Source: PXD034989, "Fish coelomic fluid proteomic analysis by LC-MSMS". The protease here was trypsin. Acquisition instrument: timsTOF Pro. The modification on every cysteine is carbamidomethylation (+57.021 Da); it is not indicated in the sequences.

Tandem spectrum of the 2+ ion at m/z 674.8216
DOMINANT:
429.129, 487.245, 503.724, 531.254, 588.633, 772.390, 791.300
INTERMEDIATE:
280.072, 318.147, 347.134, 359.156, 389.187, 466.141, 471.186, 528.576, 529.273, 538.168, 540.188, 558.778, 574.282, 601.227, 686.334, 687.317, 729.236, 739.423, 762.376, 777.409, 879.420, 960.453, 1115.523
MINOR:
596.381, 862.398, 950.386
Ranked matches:
1. AVM[Oxidation]ASTPTSPENK: 90%
Molecular formula: C55H93N15O22S
Calculated monoisotopic mass: 1347.6340 Da
Error: -4.0 ppm
Share of listed intensity explained: 24%
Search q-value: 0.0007
Neutral mass: 1347.629 Da
Assigned peaks:
b3	318.147
b4	389.187
y4	487.245
y5	574.282
y7	772.390
b9	862.398
y9	960.453